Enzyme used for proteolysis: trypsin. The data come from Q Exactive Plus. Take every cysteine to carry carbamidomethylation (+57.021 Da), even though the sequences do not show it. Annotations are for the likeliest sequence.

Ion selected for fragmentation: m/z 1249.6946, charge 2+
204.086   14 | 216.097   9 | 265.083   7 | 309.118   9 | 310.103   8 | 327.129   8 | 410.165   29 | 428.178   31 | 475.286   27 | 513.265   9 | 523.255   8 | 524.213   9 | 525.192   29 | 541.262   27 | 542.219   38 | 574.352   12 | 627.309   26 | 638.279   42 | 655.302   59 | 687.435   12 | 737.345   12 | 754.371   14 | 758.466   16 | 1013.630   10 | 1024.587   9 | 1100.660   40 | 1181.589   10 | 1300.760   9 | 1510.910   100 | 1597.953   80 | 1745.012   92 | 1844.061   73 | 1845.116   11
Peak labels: 475.286 -> y5, 574.352 -> y6, 687.435 -> y7, 758.466 -> y8, 1013.630 -> y11, 1100.660 -> y12, 1510.910 -> y16, 1597.953 -> y17, 1745.012 -> y18, 1844.061 -> y19, 327.129 -> b3, 428.178 -> b4, 542.219 -> b5, 655.302 -> b6, 754.371 -> b7, 309.118 -> b3-H2O, 310.103 -> b3-NH3, 410.165 -> b4-H2O, 524.213 -> b5-H2O, 525.192 -> b5-NH3, 638.279 -> b6-NH3, 737.345 -> b7-NH3, 1181.589 -> b11-NH3, 627.309 -> a6, 216.097 -> internal TN, 541.262 -> internal PDTNI
Leading candidate: NPDTNIVFSPLSISAALALVSLGAK
ID confidence: 75%
Runners-up: NPDTNIVFSPLSISAALAIVSLGAK [20%]
The sequence fits with Ile and with Leu.